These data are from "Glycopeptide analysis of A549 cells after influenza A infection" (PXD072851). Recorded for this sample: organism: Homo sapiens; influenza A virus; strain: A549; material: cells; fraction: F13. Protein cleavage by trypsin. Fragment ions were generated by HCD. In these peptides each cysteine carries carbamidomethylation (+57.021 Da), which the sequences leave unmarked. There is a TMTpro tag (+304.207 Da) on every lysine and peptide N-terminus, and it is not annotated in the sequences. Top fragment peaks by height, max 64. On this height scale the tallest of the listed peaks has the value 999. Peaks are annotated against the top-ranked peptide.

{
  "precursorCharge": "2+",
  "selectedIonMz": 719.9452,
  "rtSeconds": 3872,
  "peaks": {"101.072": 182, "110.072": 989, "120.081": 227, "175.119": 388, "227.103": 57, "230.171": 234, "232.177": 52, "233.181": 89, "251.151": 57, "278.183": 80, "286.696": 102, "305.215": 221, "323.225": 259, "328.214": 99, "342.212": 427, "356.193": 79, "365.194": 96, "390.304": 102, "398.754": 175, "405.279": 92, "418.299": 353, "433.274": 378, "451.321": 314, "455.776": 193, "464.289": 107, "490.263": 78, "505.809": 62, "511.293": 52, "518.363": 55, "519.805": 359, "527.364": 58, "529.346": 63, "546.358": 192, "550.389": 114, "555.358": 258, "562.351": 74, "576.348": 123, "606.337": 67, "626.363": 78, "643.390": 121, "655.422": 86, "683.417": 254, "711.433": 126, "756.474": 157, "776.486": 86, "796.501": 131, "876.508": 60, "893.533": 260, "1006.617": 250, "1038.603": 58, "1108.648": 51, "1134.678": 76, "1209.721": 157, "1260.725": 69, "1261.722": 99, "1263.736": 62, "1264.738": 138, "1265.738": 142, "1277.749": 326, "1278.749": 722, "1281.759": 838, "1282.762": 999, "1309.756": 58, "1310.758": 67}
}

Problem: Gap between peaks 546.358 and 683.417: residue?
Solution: Difference 137.059, in line with histidine (H) (residue mass 137.059).

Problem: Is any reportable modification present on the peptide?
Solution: None to report.

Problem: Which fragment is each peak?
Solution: 175.119 = y1 +R, 529.346 = y4 +QLI, 643.390 = y5 +N, 756.474 = y6 +L, 893.533 = y7 +H, 1006.617 = y8 +L, 433.274 = b1 +Q, 546.358 = b2 +L, 683.417 = b3 +H, 796.501 = b4 +L, 398.754 = b4^2+, 455.776 = b5^2+ +N, 1038.603 = b6 +Q, 519.805 = b6^2+, 576.348 = b7^2+ +L, 626.363 = y5-NH3, 876.508 = y7-NH3, 511.293 = b6-NH3^2+, 405.279 = a1, 518.363 = a2, 655.422 = a3, 711.433 = precursor-NH3^2+, 356.193 = int. LNQ, 365.194 = int. HLN, 101.072 = imm. Q, 110.072 = imm. H, 305.215 = intact tag

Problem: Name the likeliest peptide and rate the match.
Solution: QLHLNQLIR, 99%

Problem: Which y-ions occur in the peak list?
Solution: y1, y4, y5, y6, y7 and y8.

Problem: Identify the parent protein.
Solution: DNA replication licensing factor MCM2 (MCM2, P49736, Homo sapiens), residues 299 to 307.